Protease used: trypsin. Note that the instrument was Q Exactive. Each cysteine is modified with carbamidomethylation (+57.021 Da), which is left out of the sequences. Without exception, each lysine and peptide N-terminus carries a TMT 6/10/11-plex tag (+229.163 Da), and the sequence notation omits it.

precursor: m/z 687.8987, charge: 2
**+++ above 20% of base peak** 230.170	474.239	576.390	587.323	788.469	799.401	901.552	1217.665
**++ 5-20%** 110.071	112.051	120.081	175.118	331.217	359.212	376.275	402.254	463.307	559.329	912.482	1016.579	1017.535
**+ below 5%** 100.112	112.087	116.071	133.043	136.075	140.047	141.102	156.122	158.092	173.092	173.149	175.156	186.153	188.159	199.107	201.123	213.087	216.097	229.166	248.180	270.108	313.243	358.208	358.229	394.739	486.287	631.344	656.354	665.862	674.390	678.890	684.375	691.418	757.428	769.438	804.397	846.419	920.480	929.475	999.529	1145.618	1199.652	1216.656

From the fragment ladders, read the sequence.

The precursor has m/z 687.8987 and charge 2+, which gives a neutral mass of 1373.783 Da.

y fragments, read from the C-terminus, starting with one water and one proton (19.018):
y1 376.275: +357.257 = K(+229.16)
y2 463.307: +87.032 = S
y3 576.390: +113.083 = L/I
y4 691.418: +115.028 = D
y5 788.469: +97.051 = P
y6 901.552: +113.083 = L/I
y7 1016.579: +115.027 = D
MH+ - last y ion: 358.21 = E with the terminal +229.16

Reading the b ions from the N-terminus, with a proton (1.007) as the start:
b1 359.212: +358.205 = E with the terminal +229.16
b2 474.239: +115.027 = D
b3 587.323: +113.084 = L/I
b4 684.375: +97.052 = P
b5 799.401: +115.026 = D
b6 912.482: +113.081 = L/I
What is left from the last b ion to MH+ less water: 444.30 = perhaps K(+229.16) + S (order unknown)

The spectrum is assigned to EDIPDLSK, calculated mass 1373.781 Da. The steps do not tell L from I, so the letters chosen there are not shown by the ladders.

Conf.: confident
Fragment ions: 474.239 b2 | 788.469 y5 | 230.170 cleaved tag | 587.323 b3 | 576.390 y3 | 799.401 b5 | 901.552 y6 | 376.275 y1 | 359.212 b1 | 463.307 y2 | 331.217 a1 | 559.329 a3 | 1016.579 y7 | 912.482 b6 | 678.890 precursor-H2O²⁺ | 691.418 y4 | 684.375 b4 | 201.123 int. LS | 213.087 int. PD | 674.390 y4-NH3 | 394.739 y5²⁺